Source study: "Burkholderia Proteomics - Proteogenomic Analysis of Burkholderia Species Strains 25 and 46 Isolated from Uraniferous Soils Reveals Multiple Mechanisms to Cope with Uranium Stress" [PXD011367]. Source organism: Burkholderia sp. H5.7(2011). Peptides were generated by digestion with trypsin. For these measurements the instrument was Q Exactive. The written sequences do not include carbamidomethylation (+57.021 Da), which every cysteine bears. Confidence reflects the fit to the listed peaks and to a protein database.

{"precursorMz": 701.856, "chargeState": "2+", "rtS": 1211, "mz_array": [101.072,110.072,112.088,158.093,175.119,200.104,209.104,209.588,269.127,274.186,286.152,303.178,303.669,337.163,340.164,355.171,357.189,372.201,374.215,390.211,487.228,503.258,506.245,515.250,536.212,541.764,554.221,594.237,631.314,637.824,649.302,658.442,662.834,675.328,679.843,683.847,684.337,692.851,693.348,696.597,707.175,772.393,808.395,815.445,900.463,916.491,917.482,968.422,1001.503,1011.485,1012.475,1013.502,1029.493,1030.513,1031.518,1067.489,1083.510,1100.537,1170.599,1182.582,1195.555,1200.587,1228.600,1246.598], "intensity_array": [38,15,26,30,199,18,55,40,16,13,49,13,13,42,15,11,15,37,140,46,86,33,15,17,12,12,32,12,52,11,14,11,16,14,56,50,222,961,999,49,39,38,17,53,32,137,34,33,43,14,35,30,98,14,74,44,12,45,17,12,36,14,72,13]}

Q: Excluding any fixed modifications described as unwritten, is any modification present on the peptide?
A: Modifications to report: none.

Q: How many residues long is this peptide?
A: Length: 12 residues.

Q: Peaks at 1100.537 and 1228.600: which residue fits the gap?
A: Difference 128.063, in line with glutamine (Q) (residue mass 128.059).

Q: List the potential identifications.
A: QSRDTIAQEAQR (very strong)

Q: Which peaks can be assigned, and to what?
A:
mz,ion
101.072,a1
112.088,R-NH3 immonium
158.093,y1-NH3
175.119,y1
200.104,int(AQ)
286.152,y2-NH3
303.178,y2
355.171,b3-NH3
357.189,y3-NH3
372.201,b3
374.215,y3
487.228,b4
503.258,y4
506.245,b9-H2O^2+
515.250,b9^2+
541.764,b10-H2O^2+
631.314,y5
637.824,y11^2+
684.337,b6-NH3
692.851,precursor-H2O^2+
693.348,precursor-NH3^2+
772.393,b7
815.445,y7
900.463,b8
916.491,y8
1001.503,a9
1011.485,b9-H2O
1012.475,b9-NH3
1013.502,y9-H2O
1029.493,b9
1031.518,y9
1083.510,b10-NH3
1100.537,b10
1170.599,y10-NH3
1228.600,b11

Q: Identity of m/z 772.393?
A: The peak at m/z 772.393 belongs to b7, i.e. the first 7 residues (QSRDTIA), charge 1+.

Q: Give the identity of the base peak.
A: The peak at m/z 693.348 belongs to precursor-NH3^2+, i.e. the whole peptide after loss of ammonia.

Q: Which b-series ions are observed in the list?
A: b3, b4, b7, b8, b9, b10 and b11.